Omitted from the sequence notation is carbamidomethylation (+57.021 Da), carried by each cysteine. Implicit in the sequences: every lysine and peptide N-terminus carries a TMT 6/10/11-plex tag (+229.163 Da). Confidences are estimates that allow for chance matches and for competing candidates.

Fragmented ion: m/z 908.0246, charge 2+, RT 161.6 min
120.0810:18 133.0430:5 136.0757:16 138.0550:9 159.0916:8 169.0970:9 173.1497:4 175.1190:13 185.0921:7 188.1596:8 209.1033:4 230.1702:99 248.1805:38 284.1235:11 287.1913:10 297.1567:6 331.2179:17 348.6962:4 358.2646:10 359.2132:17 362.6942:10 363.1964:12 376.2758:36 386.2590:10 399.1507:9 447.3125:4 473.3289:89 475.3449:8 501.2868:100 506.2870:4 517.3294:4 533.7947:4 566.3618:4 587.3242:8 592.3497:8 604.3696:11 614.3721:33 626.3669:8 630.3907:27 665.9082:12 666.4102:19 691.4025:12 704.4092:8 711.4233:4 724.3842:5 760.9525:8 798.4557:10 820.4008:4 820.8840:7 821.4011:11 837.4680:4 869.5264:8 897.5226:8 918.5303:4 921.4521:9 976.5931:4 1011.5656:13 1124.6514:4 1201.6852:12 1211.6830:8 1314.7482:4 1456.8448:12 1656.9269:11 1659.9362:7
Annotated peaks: b(3) = 501.2868; cleaved tag = 230.1702; y(2) = 473.3289; y(1) = 376.2758; b(4) = 614.3721; b(8) = 1011.5656; y(4) = 691.4025; y(9) = 1201.6852; y(3) = 604.3696; b(6) = 798.4557; b(2) = 386.2590; a(2) = 358.2646; b(1) = 287.1913; a(7) = 869.5264; b(7) = 897.5226; b(10) = 1211.6830; internal PS = 185.0921; b(9) = 1124.6514; b(5) = 711.4233; y(6) = 918.5303
Peptide call: GVDLPSVNLSMPK
Reliability: 99%
Chemical formula: C75[13C]8H141N17[15N]2O23S; Precursor error: -1.7 ppm; Share of listed intensity explained: 54%; Backbone bonds with an ion: 12 of 12; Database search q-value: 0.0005; Protein match: Neuroblast differentiation-associated protein AHNAK (AHNAK, Q09666); Position in protein: 5284-5296; Precursor neutral mass: 1814.035 Da

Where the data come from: Biological source: Homo sapiens. Sample details: material: lung tissue; clinical group: never-smoker lung adenocarcinoma without EGFR or ALK alteration; extract: tryptic peptides, high-pH reversed-phase fraction, global proteome; fraction: 13. Proteolysis was carried out with trypsin. Instrument used: Q Exactive. Fragmentation used: HCD.